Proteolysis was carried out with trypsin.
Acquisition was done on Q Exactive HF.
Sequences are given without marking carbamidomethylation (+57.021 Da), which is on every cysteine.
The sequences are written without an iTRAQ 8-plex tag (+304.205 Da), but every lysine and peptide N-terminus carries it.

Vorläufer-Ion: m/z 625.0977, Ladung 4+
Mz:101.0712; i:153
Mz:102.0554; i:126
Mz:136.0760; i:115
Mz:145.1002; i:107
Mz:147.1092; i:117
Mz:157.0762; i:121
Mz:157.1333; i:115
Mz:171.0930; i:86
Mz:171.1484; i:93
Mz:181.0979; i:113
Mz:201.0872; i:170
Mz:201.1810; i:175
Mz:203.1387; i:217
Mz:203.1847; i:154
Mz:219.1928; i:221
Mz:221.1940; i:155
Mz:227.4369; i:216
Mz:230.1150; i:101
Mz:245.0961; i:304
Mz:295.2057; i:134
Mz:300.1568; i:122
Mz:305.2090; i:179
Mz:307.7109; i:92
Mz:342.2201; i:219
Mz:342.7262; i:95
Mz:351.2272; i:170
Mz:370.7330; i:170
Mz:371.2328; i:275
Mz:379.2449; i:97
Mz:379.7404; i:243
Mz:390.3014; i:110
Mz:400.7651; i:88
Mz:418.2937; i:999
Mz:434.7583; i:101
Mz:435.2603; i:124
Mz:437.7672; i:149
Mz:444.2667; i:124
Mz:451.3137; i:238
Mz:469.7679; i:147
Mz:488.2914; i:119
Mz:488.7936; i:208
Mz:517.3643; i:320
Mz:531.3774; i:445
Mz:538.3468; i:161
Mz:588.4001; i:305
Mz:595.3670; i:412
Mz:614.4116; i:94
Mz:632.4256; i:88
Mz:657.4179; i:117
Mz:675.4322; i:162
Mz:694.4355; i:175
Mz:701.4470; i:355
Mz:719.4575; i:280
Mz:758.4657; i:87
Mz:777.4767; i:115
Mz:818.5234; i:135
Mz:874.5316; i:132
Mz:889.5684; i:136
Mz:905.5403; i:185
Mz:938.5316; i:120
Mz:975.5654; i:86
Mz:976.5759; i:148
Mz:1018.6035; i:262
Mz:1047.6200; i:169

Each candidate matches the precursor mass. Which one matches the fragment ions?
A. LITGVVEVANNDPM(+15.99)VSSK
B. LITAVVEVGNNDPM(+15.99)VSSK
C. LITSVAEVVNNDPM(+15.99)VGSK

(C)
Matches (b and y ions) = 5 for A, 5 for B and 13 for C.

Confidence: firm, 99%
Labelled peaks: 451.3137 [y1], 538.3468 [y2], 595.3670 [y3], 694.4355 [y4], 938.5316 [y6], 469.7679 [y6^2], 418.2937 [b1], 531.3774 [b2], 632.4256 [b3], 719.4575 [b4], 818.5234 [b5], 889.5684 [b6], 1018.6035 [b7], 777.4767 [y5-CH4SO], 437.7672 [y6-CH4SO^2], 614.4116 [b3-H2O], 701.4470 [b4-H2O], 390.3014 [a1], 102.0554 [imm. E], 305.2090 [cleaved tag]